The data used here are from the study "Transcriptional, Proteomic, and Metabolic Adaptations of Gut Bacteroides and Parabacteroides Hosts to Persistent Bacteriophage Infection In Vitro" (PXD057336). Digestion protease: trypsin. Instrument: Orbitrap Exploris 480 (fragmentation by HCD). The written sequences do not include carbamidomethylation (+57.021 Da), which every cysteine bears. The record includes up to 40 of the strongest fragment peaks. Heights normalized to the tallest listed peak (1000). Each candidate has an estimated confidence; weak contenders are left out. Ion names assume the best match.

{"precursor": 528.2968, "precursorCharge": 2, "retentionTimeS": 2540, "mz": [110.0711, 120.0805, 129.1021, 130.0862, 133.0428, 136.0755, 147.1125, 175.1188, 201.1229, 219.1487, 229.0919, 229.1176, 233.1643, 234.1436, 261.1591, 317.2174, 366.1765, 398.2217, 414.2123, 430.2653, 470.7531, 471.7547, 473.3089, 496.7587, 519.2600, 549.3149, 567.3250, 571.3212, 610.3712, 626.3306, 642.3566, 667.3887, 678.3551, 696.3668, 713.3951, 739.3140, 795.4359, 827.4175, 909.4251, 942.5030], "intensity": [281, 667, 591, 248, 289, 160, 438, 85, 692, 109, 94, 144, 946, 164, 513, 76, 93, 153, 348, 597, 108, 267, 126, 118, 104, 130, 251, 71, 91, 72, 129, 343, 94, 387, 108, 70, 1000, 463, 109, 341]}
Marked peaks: y(1) +K = 147.1125, y(2) +S = 234.1436, y(4) +PV = 430.2653, y(5) +H = 567.3250, y(6) +E = 696.3668, y(7) +V = 795.4359, y(7)++ = 398.2217, y(8) +F = 942.5030, y(8)++ = 471.7547, b(2) +LF = 261.1591, b(5) +VEH = 626.3306, y(1)-H2O = 129.1021, y(1)-NH3 = 130.0862, y(5)-H2O = 549.3149, y(6)-H2O = 678.3551, a(2) = 233.1643, VEH internal = 366.1765, Imm-H = 110.0711, Imm-F = 120.0805
Proposed peptides:
* LFVEHPVSK | 0.99
Precursor mass error: -2.0 ppm
Share of listed intensity explained: 65%
Cleavages seen: 7 of 8
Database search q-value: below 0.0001
Observed mass: 1054.579 Da
Stretches of unproven order: P6-V7
Probably co-isolated: DLCGHGVGIK, 2+, precursor 528.27. Ions: b(2) = 229.1176, y(3) = 317.2174, y(5) = 473.3089, y(7) = 667.3887, b(7) = 739.3140, y(8) = 827.4175, b(9) = 909.4251